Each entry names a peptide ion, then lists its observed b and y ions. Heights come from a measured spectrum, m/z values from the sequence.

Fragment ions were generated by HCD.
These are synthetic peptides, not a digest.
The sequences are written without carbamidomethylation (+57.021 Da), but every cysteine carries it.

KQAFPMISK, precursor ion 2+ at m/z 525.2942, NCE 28
793.428;100% y7
921.486;70% y8
147.113;65% y1
234.145;55% y2
575.322;55% y5
903.476;35% b8
722.391;30% y6
816.444;25% b7
703.360;20% b6
347.229;15% y3
475.266;15% b4
257.161;10% b2
328.198;10% b3
452.241;10% b8^2

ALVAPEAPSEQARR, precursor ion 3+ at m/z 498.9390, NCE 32
570.791;100% y10^2
606.310;57% y11^2
655.844;55% y12^2
185.128;30% b2
457.744;28% y8^2
284.197;16% b3
522.265;9% y9^2
422.225;8% y7^2
175.119;4% y1
843.443;3% y7
355.234;2% b4
530.316;2% y4
914.480;1% y8

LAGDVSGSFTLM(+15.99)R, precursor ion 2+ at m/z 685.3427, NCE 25
914.440;100% y8
827.408;39% y7
1185.557;28% y11
357.177;25% b4
1013.508;21% y9
456.245;20% b5
185.128;18% b2
683.354;12% y5
770.387;10% y6
536.286;9% y4
593.282;9% y11^2
628.801;9% y12^2
175.119;7% y1
543.277;7% b6
322.154;6% y2
1128.535;6% y10
242.150;5% b3
435.238;5% y3
1256.594;5% y12
507.258;4% y9^2
457.724;2% y8^2
600.299;2% b7
687.331;2% b8
935.447;2% b10

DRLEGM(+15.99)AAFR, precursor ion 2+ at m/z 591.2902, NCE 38
175.119;100% y1
464.262;41% y4
533.777;34% y9^2
272.135;31% b2
514.262;28% b4
322.187;16% y2
393.224;16% y3
668.318;16% y6
571.283;12% b5
860.393;12% b8
910.445;12% y8
359.663;9% b6^2
718.319;9% b6
789.356;9% b7
385.219;6% b3
395.182;3% b7^2
1007.461;3% b9

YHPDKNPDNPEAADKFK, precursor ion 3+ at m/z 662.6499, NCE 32
301.130;100% b2
843.410;49% y15^2
905.473;21% y8
1231.595;20% y11
679.377;10% y6
453.240;9% y8^2
294.181;8% y2
484.217;8% b8^2
737.370;8% y13^2
1019.516;8% y9
422.276;7% y3
608.340;5% y5
1345.638;5% y12
147.113;4% y1
616.301;4% y11^2
808.420;4% y7
537.303;3% y4
510.261;2% y9^2
794.884;2% y14^2
967.427;2% b8
1081.470;2% b9
1134.543;2% y10
340.192;1% y6^2
398.182;1% b3
641.304;1% b5
673.323;1% y12^2
755.347;1% b6

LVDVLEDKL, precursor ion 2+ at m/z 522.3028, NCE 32
831.446;100% y7
328.187;53% b3
213.160;40% b2
617.350;36% y5
375.224;26% y3
260.197;23% y2
504.266;21% y4
930.514;19% y8
716.419;18% y6
132.102;7% y1
427.255;7% b4
912.504;2% b8

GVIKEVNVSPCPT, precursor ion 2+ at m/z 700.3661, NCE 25
217.118;100% y2
561.234;66% y5
474.202;58% y4
839.499;43% b8
926.531;32% b9
1183.614;28% b11
377.149;17% y3
626.387;15% b6
740.430;6% b7
774.345;5% y7
527.319;4% b5
270.181;2% b3
398.276;2% b4
463.769;2% b9^2
592.311;2% b11^2
660.302;2% y6
1130.551;2% y10
157.097;1% b2
420.253;1% b8^2
1023.583;1% b10

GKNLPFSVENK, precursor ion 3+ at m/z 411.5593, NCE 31
576.299;100% y5
261.156;58% y2
413.251;44% b4
147.113;41% y1
390.198;35% y3
489.267;33% y4
510.303;32% b5
186.124;23% b2
255.655;22% b5^2
723.367;22% y6
300.167;12% b3
657.372;7% b6
329.190;5% b6^2
410.714;5% y7^2
820.420;4% y7
131.081;2% y2^2